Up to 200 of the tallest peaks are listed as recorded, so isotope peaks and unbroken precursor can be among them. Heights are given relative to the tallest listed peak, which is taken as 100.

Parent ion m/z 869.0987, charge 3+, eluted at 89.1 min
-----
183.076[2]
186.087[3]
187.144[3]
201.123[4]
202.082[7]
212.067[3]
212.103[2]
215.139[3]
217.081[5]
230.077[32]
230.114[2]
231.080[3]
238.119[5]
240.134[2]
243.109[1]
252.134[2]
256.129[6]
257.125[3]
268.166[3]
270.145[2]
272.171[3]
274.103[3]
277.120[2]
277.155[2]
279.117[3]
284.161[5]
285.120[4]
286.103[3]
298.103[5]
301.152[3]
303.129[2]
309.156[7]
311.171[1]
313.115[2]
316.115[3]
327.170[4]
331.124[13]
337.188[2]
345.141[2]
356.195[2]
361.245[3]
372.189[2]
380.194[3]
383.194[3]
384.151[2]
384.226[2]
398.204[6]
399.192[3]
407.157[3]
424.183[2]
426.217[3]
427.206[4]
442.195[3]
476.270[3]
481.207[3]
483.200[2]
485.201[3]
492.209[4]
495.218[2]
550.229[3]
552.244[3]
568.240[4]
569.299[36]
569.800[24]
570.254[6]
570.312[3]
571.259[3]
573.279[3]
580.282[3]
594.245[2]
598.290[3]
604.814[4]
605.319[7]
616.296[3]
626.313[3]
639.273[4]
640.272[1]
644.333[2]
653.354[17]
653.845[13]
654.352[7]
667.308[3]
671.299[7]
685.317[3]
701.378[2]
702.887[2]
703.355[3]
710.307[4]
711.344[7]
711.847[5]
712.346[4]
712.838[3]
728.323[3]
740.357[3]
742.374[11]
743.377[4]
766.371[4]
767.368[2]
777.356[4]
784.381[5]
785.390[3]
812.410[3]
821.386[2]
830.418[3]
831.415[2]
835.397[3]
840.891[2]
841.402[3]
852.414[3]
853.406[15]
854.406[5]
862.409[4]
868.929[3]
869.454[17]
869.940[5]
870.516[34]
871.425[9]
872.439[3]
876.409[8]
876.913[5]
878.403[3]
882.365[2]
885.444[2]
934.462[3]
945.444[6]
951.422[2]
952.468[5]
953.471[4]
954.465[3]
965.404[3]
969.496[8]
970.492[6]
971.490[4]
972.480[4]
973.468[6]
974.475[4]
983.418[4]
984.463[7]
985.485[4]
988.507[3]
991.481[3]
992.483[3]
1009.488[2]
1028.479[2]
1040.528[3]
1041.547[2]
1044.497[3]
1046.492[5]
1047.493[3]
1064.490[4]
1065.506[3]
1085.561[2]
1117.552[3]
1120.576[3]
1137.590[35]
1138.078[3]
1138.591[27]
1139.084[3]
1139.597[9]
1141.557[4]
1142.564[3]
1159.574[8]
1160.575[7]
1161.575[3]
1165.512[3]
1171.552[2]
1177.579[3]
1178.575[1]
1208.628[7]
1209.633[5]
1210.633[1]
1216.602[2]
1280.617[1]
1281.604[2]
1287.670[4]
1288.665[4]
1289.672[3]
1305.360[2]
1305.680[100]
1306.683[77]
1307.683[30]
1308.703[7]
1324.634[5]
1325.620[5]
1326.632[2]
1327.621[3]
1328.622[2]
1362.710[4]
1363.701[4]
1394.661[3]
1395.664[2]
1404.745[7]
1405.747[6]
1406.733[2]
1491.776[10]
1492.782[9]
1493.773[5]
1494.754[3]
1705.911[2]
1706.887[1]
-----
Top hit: [Carbamidomethyl]-GDTPASAAGDTLSVPAPAVQHEDTIK 0.70; or none of these 0.30
Precursor neutral mass: 2604.274 Da
Explained peaks:
y12: 1305.680
y12 13C: 1306.683
y10^2: 569.299
y10: 1137.590
b2: 230.077
y12 13C2: 1307.683
y10 13C: 1138.591
y10^2 13C: 569.800
y7-17: 853.406
b3: 331.124
y6: 742.374
y14: 1491.776
y14 13C: 1492.782
y10 13C2: 1139.597
y8: 969.496
a2: 202.082
y11: 1208.628
y5: 605.319
y13: 1404.745
int(PAS): 256.129
int(PASAA): 398.204
y8 13C: 970.492
y13 13C: 1405.747
y8-17: 952.468
y7-17 13C: 854.406
int(DT): 217.081
int(SVP): 284.161
y11 13C: 1209.633
int(PAS-18): 238.119
y14 13C2: 1493.773
y8 13C2: 971.490
b7-18: 639.273
y11^2: 604.814
y6 13C: 743.377
y7-17^2: 427.206
y8-17 13C: 953.471
b8-18: 710.307
y12-18: 1287.670
b11-18: 983.418
int(LS): 201.123
y12-18 13C: 1288.665
b6-18: 568.240
y9: 1040.528
int(VPA): 268.166
y3: 361.245
b5-18: 481.207
y4: 476.270
y7-18: 852.414
y10-17: 1120.576
b8: 728.323
y23^2: 1138.078
int(TL-28): 187.144
y12-18 13C2: 1289.672
b2-18: 212.067
b2 13C: 231.080
int(TL): 215.139
int(GDT): 274.103
int(ASAA): 301.152
int(ASA): 230.114
int(APA): 240.134
b10-18: 882.365
int(TPA): 270.145
a3: 303.129
y13^2: 702.887
y12-18^2: 644.333
int(ASA-18): 212.103
y16: 1705.911
int(TPA-18): 252.134
int(PAPA): 337.188
int(AGDT): 345.141
b3-18: 313.115
b7-18 13C: 640.272
y11 13C2: 1210.633

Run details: Sampled organism(s): Mus musculus. The protease used was trypsin. Precursors were fragmented using HCD; instrument: Q Exactive Plus.